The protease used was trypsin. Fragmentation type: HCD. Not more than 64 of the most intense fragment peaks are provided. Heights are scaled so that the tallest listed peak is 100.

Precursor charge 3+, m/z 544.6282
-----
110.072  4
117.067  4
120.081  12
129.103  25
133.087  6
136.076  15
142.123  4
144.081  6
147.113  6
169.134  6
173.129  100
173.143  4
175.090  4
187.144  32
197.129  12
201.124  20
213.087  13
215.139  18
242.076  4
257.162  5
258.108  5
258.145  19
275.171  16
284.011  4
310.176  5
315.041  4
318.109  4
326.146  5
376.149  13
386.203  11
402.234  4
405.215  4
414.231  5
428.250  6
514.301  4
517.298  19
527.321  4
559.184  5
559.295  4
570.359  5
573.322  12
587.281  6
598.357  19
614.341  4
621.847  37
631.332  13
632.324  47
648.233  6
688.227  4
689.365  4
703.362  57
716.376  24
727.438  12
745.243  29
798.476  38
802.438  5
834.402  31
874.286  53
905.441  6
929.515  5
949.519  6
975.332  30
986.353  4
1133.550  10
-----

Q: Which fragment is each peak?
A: 147.113 = y1, 275.171 = y2, 517.298 = y4, 632.324 = y5, 703.362 = y6, 834.402 = y7, 905.441 = y8, 1133.550 = y10, 631.332 = y11++, 716.376 = y13++, 201.124 = b2, 258.145 = b3, 727.438 = b7, 798.476 = b8, 929.515 = b9, 129.103 = y1-H2O, 257.162 = y2-H2O, 386.203 = y3-H2O, 173.129 = a2, 258.108 = internal EQ, 318.109 = internal MAD, 428.250 = internal KDLA

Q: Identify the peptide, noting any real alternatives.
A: SIGLKDLAMADLEQK (very high)

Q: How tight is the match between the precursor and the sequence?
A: Expected m/z 544.6273; deviation +1.7 ppm.

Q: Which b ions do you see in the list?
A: b2, b3, b7, b8 and b9.

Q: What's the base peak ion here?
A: The peak at m/z 173.129 is the ion a2, which here means the first 2 residues (SI), charge 1+, minus CO.

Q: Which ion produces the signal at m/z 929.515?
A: m/z 929.515 corresponds to b9, i.e. the first 9 residues (SIGLKDLAM), charge 1+.